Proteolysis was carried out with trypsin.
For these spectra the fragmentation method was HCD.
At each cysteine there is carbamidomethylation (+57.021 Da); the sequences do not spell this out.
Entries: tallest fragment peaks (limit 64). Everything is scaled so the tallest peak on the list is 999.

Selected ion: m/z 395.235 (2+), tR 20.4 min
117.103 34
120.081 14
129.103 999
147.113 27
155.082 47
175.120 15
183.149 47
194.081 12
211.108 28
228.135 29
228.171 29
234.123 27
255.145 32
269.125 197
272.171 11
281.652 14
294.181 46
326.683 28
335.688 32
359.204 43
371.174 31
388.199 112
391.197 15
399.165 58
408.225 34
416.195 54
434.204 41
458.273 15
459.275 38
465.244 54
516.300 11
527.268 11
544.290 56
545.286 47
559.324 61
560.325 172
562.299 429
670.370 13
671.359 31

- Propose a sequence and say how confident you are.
  VKPGNFK - confident, 99%

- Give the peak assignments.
  120.081: imm. F
129.103: y1-H2O
147.113: y1
228.171: b2
269.125: PGN internal
281.652: y5++
294.181: y2
391.197: y3-NH3
408.225: y3
416.195: PGNF internal
465.244: y4
562.299: y5

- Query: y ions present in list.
  y1, y2, y3, y4 and y5.

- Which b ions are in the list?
  b2.

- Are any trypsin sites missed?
  There are none.

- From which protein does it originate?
  Pleckstrin homology domain-containing family A member 1 (PLEKHA1, Q9HB21), residues 351 to 357.